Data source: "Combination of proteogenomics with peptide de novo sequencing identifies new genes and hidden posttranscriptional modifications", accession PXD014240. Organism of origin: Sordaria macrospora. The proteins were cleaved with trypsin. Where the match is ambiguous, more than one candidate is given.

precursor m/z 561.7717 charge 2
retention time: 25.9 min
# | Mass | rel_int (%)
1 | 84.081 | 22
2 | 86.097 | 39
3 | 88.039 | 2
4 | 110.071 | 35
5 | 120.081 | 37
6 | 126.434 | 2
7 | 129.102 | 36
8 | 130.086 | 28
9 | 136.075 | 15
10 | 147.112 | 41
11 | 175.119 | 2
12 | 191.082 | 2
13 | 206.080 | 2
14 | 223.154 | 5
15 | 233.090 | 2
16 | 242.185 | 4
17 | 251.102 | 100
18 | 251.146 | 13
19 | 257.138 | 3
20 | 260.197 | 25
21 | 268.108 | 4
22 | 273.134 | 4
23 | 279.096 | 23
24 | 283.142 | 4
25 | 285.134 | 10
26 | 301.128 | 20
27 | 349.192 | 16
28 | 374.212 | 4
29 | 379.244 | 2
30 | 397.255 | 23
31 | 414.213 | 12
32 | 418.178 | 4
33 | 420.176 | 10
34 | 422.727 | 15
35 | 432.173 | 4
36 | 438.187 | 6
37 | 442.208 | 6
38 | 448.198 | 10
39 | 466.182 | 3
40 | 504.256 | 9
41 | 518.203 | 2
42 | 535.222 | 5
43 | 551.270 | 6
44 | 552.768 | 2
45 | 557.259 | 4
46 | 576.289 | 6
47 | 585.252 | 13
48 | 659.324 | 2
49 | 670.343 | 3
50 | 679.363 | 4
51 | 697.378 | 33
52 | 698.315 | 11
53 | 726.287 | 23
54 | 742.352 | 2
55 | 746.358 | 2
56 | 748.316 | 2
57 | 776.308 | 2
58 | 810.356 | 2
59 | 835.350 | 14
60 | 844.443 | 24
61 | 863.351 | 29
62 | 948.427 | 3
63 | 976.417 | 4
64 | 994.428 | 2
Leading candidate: DYFHYHIK
How sure: very high
Other contenders: nothing close
PTMs: none
Theoretical neutral mass: 1121.5294 Da
Precursor error: -0.5 ppm
Cleavages seen: 6 of 7
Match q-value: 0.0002
Protein: Arp2/3 complex 34 kDa subunit (SMACR_00432, A0A8S8ZUI1)
Position in protein: 267-274
Species: Sordaria macrospora
Neutral mass: 1121.529 Da
Ion assignments: y1 = 147.112; y2 = 260.197; y3 = 397.255; y5 = 697.378; y5^2+ = 349.192; y6 = 844.443; y6^2+ = 422.727; y7^2+ = 504.256; b2 = 279.096; b5 = 726.287; b6 = 863.351; b6^2+ = 432.173; y1-H2O = 129.102; y1-NH3 = 130.086; y2-H2O = 242.185; y3-H2O = 379.244; y6-NH3^2+ = 414.213; a1 = 88.039; a2 = 251.102; a6 = 835.350; precursor-H2O^2+ = 552.768; internal FH-CO = 257.138; internal HY-CO = 273.134; internal FH = 285.134; internal HY = 301.128; internal HYH = 438.187; internal YFH = 448.198; internal HYHI = 551.270; internal FHYH = 585.252; Imm-K-NH3 = 84.081; Imm-L/I = 86.097; Imm-H = 110.071; Imm-F = 120.081; Imm-Y = 136.075